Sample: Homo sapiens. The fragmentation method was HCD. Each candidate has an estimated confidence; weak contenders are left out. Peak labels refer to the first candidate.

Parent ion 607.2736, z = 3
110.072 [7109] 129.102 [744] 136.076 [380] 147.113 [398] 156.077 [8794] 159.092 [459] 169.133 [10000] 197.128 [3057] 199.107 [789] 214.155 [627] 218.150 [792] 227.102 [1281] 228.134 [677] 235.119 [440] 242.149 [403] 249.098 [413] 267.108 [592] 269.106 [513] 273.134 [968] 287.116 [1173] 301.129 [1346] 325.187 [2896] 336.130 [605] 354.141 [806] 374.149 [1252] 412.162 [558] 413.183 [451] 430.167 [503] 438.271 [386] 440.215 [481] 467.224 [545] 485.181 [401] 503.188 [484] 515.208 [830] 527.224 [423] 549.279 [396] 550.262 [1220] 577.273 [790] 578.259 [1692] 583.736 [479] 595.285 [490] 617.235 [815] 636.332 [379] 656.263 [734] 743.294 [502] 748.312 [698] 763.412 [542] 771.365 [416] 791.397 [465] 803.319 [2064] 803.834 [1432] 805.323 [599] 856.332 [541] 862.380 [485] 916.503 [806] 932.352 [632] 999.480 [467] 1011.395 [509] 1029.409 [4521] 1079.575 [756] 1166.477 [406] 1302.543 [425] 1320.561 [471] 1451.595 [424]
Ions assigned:
| m/z | ion |
|---|---|
| 156.077 | y1 +H |
| 287.116 | y2 +M |
| 374.149 | y3 +S |
| 503.188 | y4 +E |
| 617.235 | y5 +N |
| 803.319 | y6 +W |
| 932.352 | y7 +E |
| 1029.409 | y8 +P |
| 515.208 | y8^2 |
| 1166.477 | y9 +H |
| 583.736 | y9^2 |
| 748.312 | y12^2 +LSE |
| 197.128 | b2 +PV |
| 325.187 | b3 +Q |
| 438.271 | b4 +L |
| 791.397 | b7 +SEH |
| 269.106 | y2-18 |
| 485.181 | y4-18 |
| 1011.395 | y8-18 |
| 803.834 | y13-17^2 |
| 636.332 | b6-18 |
| 999.480 | b9-18 |
| 169.133 | a2 |
| 763.412 | a7 |
| 199.107 | int PE-28 |
| 214.155 | int QL-28 |
| 227.102 | int PE |
| 228.134 | int VQ |
| 235.119 | int HP |
| 242.149 | int QL |
| 249.098 | int EH-18 |
| 267.108 | int EH |
| 273.134 | int WN-28 |
| 301.129 | int WN |
| 336.130 | int SEH-18 |
| 354.141 | int SEH |
| 413.183 | int PEW |
| 467.224 | int LSEH |
| 527.224 | int PEWN |
| 656.263 | int PEWNE |
| 743.294 | int PEWNES |
| 110.072 | H immonium |
| 159.092 | W immonium |
Rank 1: PVQLSEHPEWNESMH
Assignment confidence: secure, 99%
Molecular formula: C79H114N22O26S
Precursor error: -0.3 ppm
Bond coverage: 12 of 14
Protein: Soluble calcium-activated nucleotidase 1 (CANT1, Q8WVQ1)
Location: 2-16
Measured neutral mass: 1818.799 Da